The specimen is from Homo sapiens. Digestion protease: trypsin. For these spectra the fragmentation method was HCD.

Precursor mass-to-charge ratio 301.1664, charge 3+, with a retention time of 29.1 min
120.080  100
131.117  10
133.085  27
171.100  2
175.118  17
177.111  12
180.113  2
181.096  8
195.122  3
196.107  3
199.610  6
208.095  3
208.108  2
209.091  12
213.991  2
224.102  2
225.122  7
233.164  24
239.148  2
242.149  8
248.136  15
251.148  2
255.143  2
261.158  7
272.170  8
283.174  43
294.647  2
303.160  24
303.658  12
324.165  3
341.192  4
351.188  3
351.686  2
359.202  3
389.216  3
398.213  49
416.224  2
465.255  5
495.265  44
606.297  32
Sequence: FLQPGSPR [very strong]
Mods: none
Monoisotopic mass: 900.4818 Da
Error: -4.8 ppm
Share of listed intensity explained: 57%
Bonds covered: 6 of 7
Precursor neutral mass: 900.477 Da
What each peak is: y1+ at 175.118, y2+ at 272.170, y3+ at 359.202, y4+ at 416.224, b2+ at 261.158, b3+ at 389.216, y2-NH3+ at 255.143, y3-H2O+ at 341.192, y3-H2O++ at 171.100, y4-H2O+ at 398.213, y4-H2O++ at 199.610, y5-H2O+ at 495.265, y5-H2O++ at 248.136, a2+ at 233.164, internal LQ at 242.149, imm F at 120.080